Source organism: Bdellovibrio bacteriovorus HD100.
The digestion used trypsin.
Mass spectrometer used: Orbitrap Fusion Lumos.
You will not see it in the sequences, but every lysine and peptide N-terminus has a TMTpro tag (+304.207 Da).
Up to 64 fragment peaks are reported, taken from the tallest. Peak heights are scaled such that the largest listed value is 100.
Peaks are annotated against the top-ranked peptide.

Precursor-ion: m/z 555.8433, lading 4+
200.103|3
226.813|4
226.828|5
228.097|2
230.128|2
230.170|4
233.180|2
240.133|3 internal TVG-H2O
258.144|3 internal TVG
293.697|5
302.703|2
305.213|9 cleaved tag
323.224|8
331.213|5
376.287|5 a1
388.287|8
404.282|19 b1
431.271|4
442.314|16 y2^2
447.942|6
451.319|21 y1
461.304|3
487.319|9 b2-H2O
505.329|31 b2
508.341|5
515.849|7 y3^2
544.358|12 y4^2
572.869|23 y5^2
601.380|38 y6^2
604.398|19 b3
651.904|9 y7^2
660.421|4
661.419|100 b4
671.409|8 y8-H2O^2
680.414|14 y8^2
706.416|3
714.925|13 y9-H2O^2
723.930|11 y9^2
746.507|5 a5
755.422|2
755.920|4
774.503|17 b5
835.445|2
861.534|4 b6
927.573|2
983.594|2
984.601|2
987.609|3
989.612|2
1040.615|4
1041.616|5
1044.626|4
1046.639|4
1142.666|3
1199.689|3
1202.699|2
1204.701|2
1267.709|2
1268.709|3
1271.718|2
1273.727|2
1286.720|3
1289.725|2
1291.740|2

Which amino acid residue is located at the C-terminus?
Lysine (K).

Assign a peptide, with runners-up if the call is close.
VTVGISGTGGGFKK
Confidence in the match: almost certain, 99%
Competing matches: n/a

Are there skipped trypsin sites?
No cut occurred after K13, so the count is 1.

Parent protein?
Phosphate-binding protein (pstS, Q6MMH3), residues 54 to 67.

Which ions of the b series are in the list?
b1, b2, b3, b4, b5 and b6.